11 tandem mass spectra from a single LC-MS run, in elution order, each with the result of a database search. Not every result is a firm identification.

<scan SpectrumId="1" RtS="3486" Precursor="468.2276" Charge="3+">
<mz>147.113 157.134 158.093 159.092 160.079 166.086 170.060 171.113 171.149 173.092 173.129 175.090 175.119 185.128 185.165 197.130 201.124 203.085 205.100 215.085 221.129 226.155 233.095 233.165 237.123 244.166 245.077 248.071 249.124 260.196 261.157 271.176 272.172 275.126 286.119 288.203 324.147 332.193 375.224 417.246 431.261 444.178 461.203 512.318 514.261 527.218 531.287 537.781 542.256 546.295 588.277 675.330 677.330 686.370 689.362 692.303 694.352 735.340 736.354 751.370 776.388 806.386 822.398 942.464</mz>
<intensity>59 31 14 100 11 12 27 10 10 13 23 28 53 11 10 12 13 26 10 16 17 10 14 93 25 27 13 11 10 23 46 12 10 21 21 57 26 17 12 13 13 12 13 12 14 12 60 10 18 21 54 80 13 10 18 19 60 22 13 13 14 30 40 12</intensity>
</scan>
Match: WHHTFYNELR
Probability correct: 99%
Monoisotopic mass: 1401.6578 Da | Precursor mass error: +2.2 ppm | Share of listed intensity explained: 29% | Backbone bonds with an ion: 7 of 9 | Peptide ends: one end was not made by the enzyme | Stretches of unproven order: W1-H2, T4-F5
Matched peaks: immonium W 159.092, y5+ 694.352, y4+ 531.287, y2+ 288.203, y1+ 175.119, b2+ 324.147, y4-NH3+ 514.261, y1-NH3+ 158.093, y3+ 417.246, b3+ 461.203, y5-NH3+ 677.330, y7+ 942.464, y2-NH3+ 271.176

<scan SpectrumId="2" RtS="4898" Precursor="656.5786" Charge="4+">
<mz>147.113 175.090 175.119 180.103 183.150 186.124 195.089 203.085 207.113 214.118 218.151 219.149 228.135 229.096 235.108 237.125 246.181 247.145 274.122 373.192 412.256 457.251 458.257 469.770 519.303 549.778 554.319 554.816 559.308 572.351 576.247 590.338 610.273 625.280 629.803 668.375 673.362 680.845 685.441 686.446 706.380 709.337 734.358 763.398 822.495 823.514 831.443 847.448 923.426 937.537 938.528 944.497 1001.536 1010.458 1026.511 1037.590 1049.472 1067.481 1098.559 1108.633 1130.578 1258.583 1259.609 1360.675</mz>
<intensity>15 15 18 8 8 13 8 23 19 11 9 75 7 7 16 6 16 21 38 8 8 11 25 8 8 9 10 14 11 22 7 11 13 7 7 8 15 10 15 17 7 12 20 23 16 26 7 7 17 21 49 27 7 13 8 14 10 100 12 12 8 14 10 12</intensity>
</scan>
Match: HHATYVNNLNVTEEK(+42.01)YHEALAK
Probability correct: 40%
Matched peaks: y1+ 147.113, b5+ 610.273, b6+ 709.337, y11+ 1360.675, y11++ 680.845, y10+ 1259.609, y2+ 218.151, y9+ 1130.578, y6+ 668.375, y7+ 831.443, y8+ 1001.536

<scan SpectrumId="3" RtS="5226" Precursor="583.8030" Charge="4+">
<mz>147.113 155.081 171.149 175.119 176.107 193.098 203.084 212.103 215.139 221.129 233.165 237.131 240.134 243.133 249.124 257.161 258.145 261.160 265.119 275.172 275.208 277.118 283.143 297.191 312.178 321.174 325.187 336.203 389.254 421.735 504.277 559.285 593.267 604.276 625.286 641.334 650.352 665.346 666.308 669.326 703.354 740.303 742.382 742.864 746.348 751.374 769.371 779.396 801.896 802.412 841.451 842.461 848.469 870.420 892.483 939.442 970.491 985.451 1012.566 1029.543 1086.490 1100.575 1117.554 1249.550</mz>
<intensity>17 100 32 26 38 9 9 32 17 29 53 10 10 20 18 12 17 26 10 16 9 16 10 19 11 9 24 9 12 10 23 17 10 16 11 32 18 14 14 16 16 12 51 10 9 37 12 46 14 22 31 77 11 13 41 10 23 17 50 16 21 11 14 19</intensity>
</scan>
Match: VVHAK(+57.02)GAGAFGYFEVTHDITR
Probability correct: 60%
Alternatives: VVH(+57.02)AKGAGAFGYFEVTHDITR (5%)
Too few site-determining ions to place the modification firmly.
Matched peaks (top candidate): y6+ 742.382, y5+ 641.334, a2+ 171.149, y7+ 841.451, y1+ 175.119, b6++ 325.187, y8+ 970.491, y4+ 504.277, y9++ 559.285, y11++ 669.326, y9+ 1117.554, y3+ 389.254, y13-H2O++ 769.371, b9+ 848.469, y12++ 742.864, b3+ 336.203, y5++ 321.174

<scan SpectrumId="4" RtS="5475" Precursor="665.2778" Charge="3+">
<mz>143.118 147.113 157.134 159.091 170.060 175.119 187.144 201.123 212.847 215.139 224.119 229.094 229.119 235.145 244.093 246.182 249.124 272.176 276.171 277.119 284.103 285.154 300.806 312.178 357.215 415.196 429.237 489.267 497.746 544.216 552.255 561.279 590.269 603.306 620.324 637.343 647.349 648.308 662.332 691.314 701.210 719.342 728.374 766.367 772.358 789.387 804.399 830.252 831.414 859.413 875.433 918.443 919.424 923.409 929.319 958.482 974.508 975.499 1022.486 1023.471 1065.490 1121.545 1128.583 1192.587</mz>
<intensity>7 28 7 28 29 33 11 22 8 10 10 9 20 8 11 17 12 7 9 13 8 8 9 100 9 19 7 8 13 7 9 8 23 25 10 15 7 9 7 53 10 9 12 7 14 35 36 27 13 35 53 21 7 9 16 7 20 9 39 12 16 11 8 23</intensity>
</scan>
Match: FKNEEEVFEWNNEVK plus an iron(III) ion in place of three protons (+52.911 Da), site not determined
Probability correct: 90%
From protein: Alpha-aminoadipic semialdehyde dehydrogenase (Aldh7a1, Q64057) | Protein's organism: Rattus norvegicus
Matched peaks: y6+ 789.387, y1+ 147.113, immonium W 159.091, b6+ 830.252, y5+ 603.306, y2+ 246.182, b7+ 929.319, y8+ 1065.490, y6-NH3+ 772.358, b5+ 701.210, b2+ 276.171, y3-H2O+ 357.215, y4+ 489.267, int EWNN 544.216

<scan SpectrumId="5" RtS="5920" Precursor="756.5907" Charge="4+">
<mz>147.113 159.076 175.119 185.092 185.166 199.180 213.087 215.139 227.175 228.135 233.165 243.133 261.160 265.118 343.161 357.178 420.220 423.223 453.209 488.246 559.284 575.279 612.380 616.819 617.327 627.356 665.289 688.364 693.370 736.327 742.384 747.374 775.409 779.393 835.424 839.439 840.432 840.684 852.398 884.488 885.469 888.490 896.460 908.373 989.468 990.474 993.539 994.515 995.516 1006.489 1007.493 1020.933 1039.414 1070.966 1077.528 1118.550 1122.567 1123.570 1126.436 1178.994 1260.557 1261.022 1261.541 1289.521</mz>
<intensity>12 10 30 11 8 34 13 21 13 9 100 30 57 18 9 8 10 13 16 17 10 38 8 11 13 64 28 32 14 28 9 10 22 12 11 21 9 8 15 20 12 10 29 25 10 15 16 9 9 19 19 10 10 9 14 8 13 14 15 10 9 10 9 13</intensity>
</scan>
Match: LFLEYTDTSYEDKKYSMGDAPDYDR as its M+1 isotope
Probability correct: 99%
Monoisotopic mass: 3021.3226 Da | Share of listed intensity explained: 31% | Backbone bonds with an ion: 12 of 24 | Stretches of unproven order: L1-F2, L3-E4, T6-D7, T8-K14, G18-D19, P21-D22, Y23-D24
Matched peaks: a2+ 233.165, b2+ 261.160, y1+ 175.119, y5+ 665.289, y6+ 736.327, y8+ 908.373, y3+ 453.209, y10+ 1126.436, y11+ 1289.521, y20++ 1178.994, y9+ 1039.414, y18++ 1070.966, y21+++ 840.684

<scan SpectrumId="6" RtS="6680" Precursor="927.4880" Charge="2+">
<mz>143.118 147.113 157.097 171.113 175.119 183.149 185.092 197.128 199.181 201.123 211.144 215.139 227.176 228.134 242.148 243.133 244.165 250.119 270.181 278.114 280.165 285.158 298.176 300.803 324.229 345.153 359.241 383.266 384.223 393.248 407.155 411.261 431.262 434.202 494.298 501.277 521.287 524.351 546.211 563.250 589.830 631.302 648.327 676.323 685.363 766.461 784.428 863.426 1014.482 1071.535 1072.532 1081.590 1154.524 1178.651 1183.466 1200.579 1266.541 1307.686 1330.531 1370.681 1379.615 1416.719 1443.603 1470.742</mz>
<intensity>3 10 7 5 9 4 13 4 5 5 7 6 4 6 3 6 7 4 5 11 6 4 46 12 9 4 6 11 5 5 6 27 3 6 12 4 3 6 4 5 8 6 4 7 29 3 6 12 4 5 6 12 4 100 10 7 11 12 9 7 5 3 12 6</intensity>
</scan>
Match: VGINYQ(+0.98)PPTVVPGGDLAR
Probability correct: 99%
Monoisotopic mass: 1852.9683 Da | Precursor mass error: -3.7 ppm | Share of listed intensity explained: 48% | Backbone bonds with an ion: 10 of 17 | From protein: Tubulin alpha-1C chain (Tuba1c, Q6AYZ1) | Protein's organism: Rattus norvegicus | Stretches of unproven order: V1-G2, P8-V10, P12-D15, L16-A17
Matched peaks: y12+ 1178.651, int PTV 298.176, y7+ 685.363, y13+ 1307.686, y11+ 1081.590, int PPTVV 494.298, y1+ 175.119, y12++ 589.830, b6+ 676.323, b2+ 157.097, int NYQ(+0.98) 407.155, y3+ 359.241, y8+ 784.428, int PTV-H2O 280.165, y14+ 1470.742, b3+ 270.181, b4+ 384.223, int GIN 285.158

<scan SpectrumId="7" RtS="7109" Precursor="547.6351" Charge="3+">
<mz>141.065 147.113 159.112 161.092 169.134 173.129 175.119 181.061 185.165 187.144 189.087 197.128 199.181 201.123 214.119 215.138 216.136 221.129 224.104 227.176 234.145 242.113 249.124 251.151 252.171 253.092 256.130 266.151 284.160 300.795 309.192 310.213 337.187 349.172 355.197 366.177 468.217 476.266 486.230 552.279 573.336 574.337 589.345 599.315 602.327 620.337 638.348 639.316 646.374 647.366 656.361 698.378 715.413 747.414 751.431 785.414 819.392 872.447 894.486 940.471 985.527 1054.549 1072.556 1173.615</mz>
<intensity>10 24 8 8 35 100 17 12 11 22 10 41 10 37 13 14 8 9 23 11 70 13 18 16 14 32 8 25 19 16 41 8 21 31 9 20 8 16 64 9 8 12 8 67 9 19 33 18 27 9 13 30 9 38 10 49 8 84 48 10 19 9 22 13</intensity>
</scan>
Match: GT(-18.01)TIITSLSSVLHDSK
Probability correct: 55%
Alternatives: GTT(-18.01)IITSLSSVLHDSK (30%)
Too few site-determining ions to place the modification firmly.
Matched peaks (top candidate): int SL-CO 173.129, y8+ 872.447, y2+ 234.145, y5+ 599.315, y4+ 486.230, y7+ 785.414, int TI-H2O 197.128, int SL 201.123, b7-H2O+ 638.348, int HD 253.092, y3+ 349.172, y6+ 698.378, y1+ 147.113, b3-H2O+ 224.104, y10+ 1072.556, int TI-CO 187.144, b4-H2O+ 337.187, int LHD 366.177, y9+ 985.527, int LH 251.151, int TI 215.138, b7+ 656.361, a3+ 214.119, b3+ 242.113, y11+ 1173.615, int II 227.176, b2+ 141.065, int II-CO 199.181, int TS 189.087, b8-H2O+ 751.431, y10-H2O+ 1054.549, b4+ 355.197, int TS-CO 161.092, y4-H2O+ 468.217, y2-H2O+ 216.136

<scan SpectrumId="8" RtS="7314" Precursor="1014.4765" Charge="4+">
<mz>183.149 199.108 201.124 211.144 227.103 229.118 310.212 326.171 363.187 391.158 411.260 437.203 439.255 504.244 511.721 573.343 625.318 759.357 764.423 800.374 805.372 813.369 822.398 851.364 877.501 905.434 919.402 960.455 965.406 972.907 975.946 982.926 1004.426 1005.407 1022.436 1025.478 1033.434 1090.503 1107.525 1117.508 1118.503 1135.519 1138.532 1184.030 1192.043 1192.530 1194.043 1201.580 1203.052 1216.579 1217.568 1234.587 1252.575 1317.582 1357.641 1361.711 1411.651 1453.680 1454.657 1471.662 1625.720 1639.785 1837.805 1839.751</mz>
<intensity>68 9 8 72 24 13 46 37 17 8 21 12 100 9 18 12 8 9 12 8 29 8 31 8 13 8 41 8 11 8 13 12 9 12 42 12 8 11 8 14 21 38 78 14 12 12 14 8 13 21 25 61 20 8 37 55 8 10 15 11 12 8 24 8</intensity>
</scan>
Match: YASIC(+57.02)QQNGLVP(+15.99)IVEPEVLPDGDHDLEHC(+57.02)QYVSEK
Probability correct: 15%
Alternatives: YASIC(+57.02)QQNGLVPIVEPEVLP(+15.99)DGDHDLEHC(+57.02)QYVSEK (15%)
Too few site-determining ions to place the modification firmly.
Matched peaks (top candidate): int IVEP 439.255, b11+ 1234.587, int VLP 310.212, b9+ 1022.436, b10+ 1135.519, int VEP 326.171, b11-NH3+ 1217.568, b11-H2O+ 1216.579, y3+ 363.187, b10-H2O+ 1117.508, y20++ 1184.030, b9-NH3+ 1005.407, b8+ 965.406, b9-H2O+ 1004.426, y5+ 625.318, b7+ 851.364, a10+ 1107.525, y8-NH3+ 1033.434

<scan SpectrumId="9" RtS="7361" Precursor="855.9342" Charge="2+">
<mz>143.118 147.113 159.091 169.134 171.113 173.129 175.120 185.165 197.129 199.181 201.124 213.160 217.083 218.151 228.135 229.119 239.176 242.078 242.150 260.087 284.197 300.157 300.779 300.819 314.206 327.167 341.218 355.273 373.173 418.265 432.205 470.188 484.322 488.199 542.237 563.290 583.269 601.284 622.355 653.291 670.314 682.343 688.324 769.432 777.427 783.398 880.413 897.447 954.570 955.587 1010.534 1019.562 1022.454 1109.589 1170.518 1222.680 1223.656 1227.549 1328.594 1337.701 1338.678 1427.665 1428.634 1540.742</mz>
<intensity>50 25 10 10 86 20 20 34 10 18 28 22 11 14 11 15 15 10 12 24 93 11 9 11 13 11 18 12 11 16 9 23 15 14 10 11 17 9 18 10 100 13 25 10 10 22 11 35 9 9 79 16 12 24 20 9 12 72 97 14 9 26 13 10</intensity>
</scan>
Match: AVLVTGC(+57.02)D(-18.01)SGFGFSLAK
Probability correct: 60%
Alternatives: AVLVTGC(+57.02)DS(-18.01)GFGFSLAK (25%)
Too few site-determining ions to place the modification firmly.
From protein: D-beta-hydroxybutyrate dehydrogenase, mitochondrial (Bdh1, P29147) | Protein's organism: Rattus norvegicus
Matched peaks (top candidate): y13+ 1328.594, b3+ 284.197, b2+ 171.113, y12+ 1227.549, a2+ 143.118, int VL-CO 185.165, y2-NH3+ 201.124, y14+ 1427.665, y1+ 147.113, int VL 213.160, y11+ 1170.518, y6+ 622.355, y4+ 418.265, y2+ 218.151, y3-NH3+ 314.206, int D(-18.01)SG 242.078, y15+ 1540.742, y7+ 769.432

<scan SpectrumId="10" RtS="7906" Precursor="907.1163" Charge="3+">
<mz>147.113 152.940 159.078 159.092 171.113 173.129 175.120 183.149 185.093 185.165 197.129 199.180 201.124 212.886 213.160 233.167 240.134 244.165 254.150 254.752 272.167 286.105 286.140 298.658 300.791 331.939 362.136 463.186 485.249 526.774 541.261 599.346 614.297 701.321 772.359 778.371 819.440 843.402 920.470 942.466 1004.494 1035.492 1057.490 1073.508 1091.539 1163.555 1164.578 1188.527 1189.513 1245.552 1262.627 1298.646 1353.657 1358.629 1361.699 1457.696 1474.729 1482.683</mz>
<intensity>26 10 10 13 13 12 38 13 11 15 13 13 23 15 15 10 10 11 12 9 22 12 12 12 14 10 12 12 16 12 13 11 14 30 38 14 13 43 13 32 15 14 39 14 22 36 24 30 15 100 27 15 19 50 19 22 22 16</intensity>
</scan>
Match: SAIAK(+57.02)AGYTDQVVIGMDVAASEFYR
Probability correct: 70%
Matched peaks: y11+ 1245.552, y12+ 1358.629, y7+ 843.402, y9+ 1057.490, y1+ 175.120, y6+ 772.359, b11+ 1163.555, y8+ 942.466, y10+ 1188.527, y5+ 701.321, b12+ 1262.627, y13+ 1457.696, b13+ 1361.699, y3+ 485.249, int VI 213.160, int VI-CO 185.165, b10+ 1035.492, y4+ 614.297, b9+ 920.470, int IG 171.113, b8+ 819.440, b3-H2O+ 254.150, int DVA 286.140, b6+ 599.346, a3+ 244.165, b2+ 159.078

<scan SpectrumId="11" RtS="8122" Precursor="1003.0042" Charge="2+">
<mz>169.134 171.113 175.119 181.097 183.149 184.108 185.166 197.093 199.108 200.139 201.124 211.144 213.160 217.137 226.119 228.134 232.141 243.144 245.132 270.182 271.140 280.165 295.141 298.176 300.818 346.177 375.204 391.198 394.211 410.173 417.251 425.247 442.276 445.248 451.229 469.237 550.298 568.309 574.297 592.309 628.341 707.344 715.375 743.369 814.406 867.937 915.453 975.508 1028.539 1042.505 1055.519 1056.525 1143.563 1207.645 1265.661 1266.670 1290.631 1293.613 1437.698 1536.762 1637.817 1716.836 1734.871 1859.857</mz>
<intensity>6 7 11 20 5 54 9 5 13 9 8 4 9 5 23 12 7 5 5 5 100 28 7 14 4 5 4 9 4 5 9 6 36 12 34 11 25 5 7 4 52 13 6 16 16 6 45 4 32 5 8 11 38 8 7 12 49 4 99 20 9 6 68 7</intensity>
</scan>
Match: (+57.02)-VNPTVFFDITADGEPLGR
Probability correct: 65%
Matched peaks: b2+ 271.140, y13+ 1437.698, y16+ 1734.871, y6+ 628.341, y12+ 1290.631, y9+ 915.453, y11+ 1143.563, y4+ 442.276, b4-H2O+ 451.229, y10+ 1028.539, int PTV-H2O 280.165, b5-H2O+ 550.298, int PT-H2O 181.097, y14+ 1536.762, y8+ 814.406, y7+ 743.369, int PTV 298.176, int PTVFFD 707.344, int PT 199.108, int PTVF 445.248, b4+ 469.237, y1+ 175.119, y15+ 1637.817, int TV 201.124, int LG 171.113, y2+ 232.141, b6+ 715.375, y4-NH3+ 425.247, y16++ 867.937, a2+ 243.144, b5+ 568.309, int PL-CO 183.149, int FFD 410.173, int PTVFF 592.309, int VFF 394.211, int PL 211.144

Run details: Source species: Rattus norvegicus. Protein cleavage by trypsin. Mass spectrometer: Q Exactive. Fragmentation method: HCD.